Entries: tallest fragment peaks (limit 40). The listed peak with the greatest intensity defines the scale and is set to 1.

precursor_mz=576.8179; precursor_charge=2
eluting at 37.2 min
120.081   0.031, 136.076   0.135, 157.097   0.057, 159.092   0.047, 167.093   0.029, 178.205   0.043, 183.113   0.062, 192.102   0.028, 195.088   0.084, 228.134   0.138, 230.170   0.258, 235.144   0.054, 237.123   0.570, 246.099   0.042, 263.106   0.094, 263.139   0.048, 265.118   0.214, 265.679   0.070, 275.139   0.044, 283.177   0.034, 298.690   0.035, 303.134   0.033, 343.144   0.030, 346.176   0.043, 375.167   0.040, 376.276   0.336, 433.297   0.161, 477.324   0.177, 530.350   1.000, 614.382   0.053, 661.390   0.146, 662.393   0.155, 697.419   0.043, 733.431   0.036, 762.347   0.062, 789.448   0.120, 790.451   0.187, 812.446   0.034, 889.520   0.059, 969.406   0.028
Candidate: TYVGAMPGK(tmt) [very strong, 99%]
Monoisotopic mass: 1151.6212 Da | Bonds covered: 6 of 8 | From protein: Lon protease homolog, mitochondrial (Lonp1, Q8CGK3) | Residues: 553-561 | Order not fixed by the main ion series: T1-Y2, G4-A5
Matched peaks:
120.081   0.031 <?>, 136.076   0.135 <immonium Y>, 157.097   0.057 <internal VG>, 159.092   0.047 <?>, 167.093   0.029 <?>, 178.205   0.043 <?>, 183.113   0.062 <?>, 192.102   0.028 <?>, 195.088   0.084 <?>, 228.134   0.138 <internal VGA>, 230.170   0.258 <cleaved tag>, 235.144   0.054 <internal YV-CO>, 237.123   0.570 <a2>, 246.099   0.042 <?>, 263.106   0.094 <?>, 263.139   0.048 <internal YV>, 265.118   0.214 <b2>, 265.679   0.070 <?>, 275.139   0.044 <?>, 283.177   0.034 <?>, 298.690   0.035 <?>, 303.134   0.033 <?>, 343.144   0.030 <?>, 346.176   0.043 <b3-H2O>, 375.167   0.040 <?>, 376.276   0.336 <y1>, 433.297   0.161 <y2>, 477.324   0.177 <?>, 530.350   1.000 <y3>, 614.382   0.053 <?>, 661.390   0.146 <y4>, 662.393   0.155 <?>, 697.419   0.043 <?>, 733.431   0.036 <?>, 762.347   0.062 <?>, 789.448   0.120 <y6>, 790.451   0.187 <?>, 812.446   0.034 <?>, 889.520   0.059 <?>, 969.406   0.028 <?>

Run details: The biological material was derived from Mus musculus. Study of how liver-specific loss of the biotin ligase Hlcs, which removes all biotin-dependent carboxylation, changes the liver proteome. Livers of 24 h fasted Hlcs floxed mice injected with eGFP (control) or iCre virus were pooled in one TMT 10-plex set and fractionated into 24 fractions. Sample details: run type: fraction series; material: liver; genotype: Hlcs floxed; time: 24 h fasted; tmt mix: eGFP-injected control and iCre-injected Hlcs liver knockout; fraction: 16. Cleavage enzyme: trypsin. Fragment spectra were generated by HCD and measured on Orbitrap Fusion Lumos.